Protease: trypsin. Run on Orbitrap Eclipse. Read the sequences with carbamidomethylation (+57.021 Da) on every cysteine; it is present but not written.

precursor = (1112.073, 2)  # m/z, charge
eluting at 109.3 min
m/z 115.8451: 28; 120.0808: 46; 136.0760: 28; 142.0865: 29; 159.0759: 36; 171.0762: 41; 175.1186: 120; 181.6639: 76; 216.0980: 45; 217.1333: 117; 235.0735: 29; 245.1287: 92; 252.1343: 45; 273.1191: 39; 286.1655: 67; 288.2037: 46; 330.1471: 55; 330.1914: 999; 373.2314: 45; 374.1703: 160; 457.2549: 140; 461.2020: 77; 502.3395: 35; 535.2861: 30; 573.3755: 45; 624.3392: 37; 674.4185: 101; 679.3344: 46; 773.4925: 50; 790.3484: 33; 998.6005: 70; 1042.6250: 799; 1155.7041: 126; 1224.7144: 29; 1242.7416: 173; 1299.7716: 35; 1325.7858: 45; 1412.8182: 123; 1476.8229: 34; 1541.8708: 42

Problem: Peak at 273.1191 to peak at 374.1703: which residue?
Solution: Gap of 101.0512 observed, consistent with residue mass 101.0477 for threonine (T).

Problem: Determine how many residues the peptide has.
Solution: 21 residues in total.

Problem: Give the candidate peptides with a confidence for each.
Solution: SANTPFESM[Oxidation]SLPATVTATLLR
Certainty: 99%
Alternatives: none close

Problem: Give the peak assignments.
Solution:
120.0808  immonium F
159.0759  b2
175.1186  y1
216.0980  internal NT
235.0735  internal SM[Oxidation]
245.1287  a3
273.1191  b3
288.2037  y2
374.1703  b4
461.2020  internal PFES
502.3395  y4
573.3755  y5
674.4185  y6
773.4925  y7
1042.6250  y10
1155.7041  y11
1224.7144  y12-H2O
1242.7416  y12
1325.7858  y13-CH4SO
1412.8182  y14-CH4SO
1476.8229  y14

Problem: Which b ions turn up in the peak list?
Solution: b2, b3 and b4.

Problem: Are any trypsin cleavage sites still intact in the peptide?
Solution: No site was missed.

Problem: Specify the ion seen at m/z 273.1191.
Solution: Identity of m/z 273.1191: b3 - the first 3 residues (SAN), charge 1+.

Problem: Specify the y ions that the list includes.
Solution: y1, y2, y4, y5, y6, y7, y10, y11, y12 and y14.